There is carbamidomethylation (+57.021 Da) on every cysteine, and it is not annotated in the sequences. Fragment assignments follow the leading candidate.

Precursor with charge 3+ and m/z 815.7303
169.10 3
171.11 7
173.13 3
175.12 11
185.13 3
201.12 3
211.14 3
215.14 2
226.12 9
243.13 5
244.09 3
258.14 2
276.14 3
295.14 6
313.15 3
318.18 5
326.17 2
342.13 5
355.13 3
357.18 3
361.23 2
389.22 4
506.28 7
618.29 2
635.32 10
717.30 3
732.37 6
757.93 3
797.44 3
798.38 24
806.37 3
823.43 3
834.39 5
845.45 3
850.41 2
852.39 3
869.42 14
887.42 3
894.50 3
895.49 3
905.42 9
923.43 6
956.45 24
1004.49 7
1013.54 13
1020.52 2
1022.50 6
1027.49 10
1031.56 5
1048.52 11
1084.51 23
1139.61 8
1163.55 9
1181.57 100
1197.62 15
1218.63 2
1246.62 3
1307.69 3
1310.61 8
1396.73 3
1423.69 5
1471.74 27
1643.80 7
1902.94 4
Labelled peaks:
y1 +R: 175.12
y4 +SLM: 506.28
y5 +E: 635.32
y6 +Y: 798.38
y7 +A: 869.42
y8 +S: 956.45
y9 +A: 1027.49
y10 +G: 1084.51
y11 +P: 1181.57
y12 +E: 1310.61
y13 +L: 1423.69
b2 +AV: 171.11
b3 +S: 258.14
b9: 923.43
b10 +V: 1022.50
y5-NH3: 618.29
y7-NH3: 852.39
y11-H2O: 1163.55
b9-H2O: 905.42
b10-H2O: 1004.49
b12-H2O: 1246.62
internal-SL-CO: 173.13
internal-SL: 201.12
internal-LE-CO: 215.14
internal-PGA: 226.12
internal-LE: 243.13
internal-PGAS: 313.15
Peptide call: AVSFGTCSLVLEPGASAYESLMR (secure)
Error: -1.0 ppm | Explained intensity: 63% | Taxon: Streptomyces rimosus | Neutral mass: 2444.169 Da

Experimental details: Material from Streptomyces rimosus subsp. rimosus was analysed. Recorded for this sample: material: cells. For digestion, trypsin was used. These spectra were measured on Q Exactive HF. Fragment peaks have been charge-reduced to 1+ wherever their charge could be determined.